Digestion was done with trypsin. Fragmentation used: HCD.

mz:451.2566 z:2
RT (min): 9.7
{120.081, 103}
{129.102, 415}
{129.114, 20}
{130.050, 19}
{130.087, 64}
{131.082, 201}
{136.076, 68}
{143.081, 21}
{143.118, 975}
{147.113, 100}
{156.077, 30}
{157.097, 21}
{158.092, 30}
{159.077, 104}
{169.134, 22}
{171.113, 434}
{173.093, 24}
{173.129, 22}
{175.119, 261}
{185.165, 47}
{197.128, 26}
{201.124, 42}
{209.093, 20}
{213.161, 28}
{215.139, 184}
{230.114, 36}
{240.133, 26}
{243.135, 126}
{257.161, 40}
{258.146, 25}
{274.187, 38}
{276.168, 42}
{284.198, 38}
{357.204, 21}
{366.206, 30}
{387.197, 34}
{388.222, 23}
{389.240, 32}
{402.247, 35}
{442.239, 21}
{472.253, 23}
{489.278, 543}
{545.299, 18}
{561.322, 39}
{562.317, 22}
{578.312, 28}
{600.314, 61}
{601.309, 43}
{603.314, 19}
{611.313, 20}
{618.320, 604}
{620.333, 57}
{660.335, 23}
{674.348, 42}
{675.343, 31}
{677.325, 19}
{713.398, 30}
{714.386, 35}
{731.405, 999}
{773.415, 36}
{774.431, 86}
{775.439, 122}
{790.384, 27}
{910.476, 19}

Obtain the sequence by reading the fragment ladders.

The precursor, m/z 451.2566 with charge state 2+, has neutral mass 900.499 Da.

y-ion ladder, read starting at the C-terminus, from H2O plus a proton (19.018):
y1 175.119: +156.101 = R
y2 274.187: +99.068 = V
y3 402.247: +128.060 = Q
y4 489.278: +87.031 = S
y5 618.320: +129.042 = E
y6 731.405: +113.085 = L/I
Difference between MH+ and the last y ion: 170.10 = possibly A + V, or G + L/I

b series, read from the N-terminus, beginning at a proton (1.007):
b2 171.113: +170.106 = possibly A + V, or G + L/I
b3 284.198: +113.085 = L/I

Combined: <170.106>LESQVR. These steps give only the mass of each gap. Read L as L or I.

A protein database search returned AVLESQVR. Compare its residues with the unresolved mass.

170.106 = AV (calculated 170.106)
Its calculated mass is 900.503 Da, and the precursor gives 900.499.

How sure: 99%
Peaks accounted for: y1 175.119, y2 274.187, y3 402.247, y4 489.278, y5 618.320, y6 731.405, y6++ 366.206, b2 171.113, b3 284.198, y1-NH3 158.092, y2-NH3 257.161, y4-NH3 472.253, y5-H2O 600.314, y6-H2O 713.398, y6-H2O++ 357.204, a2 143.118, internal VL-CO 185.165, internal VL 213.161, internal LE-CO 215.139, internal LE 243.135, R immonium 129.114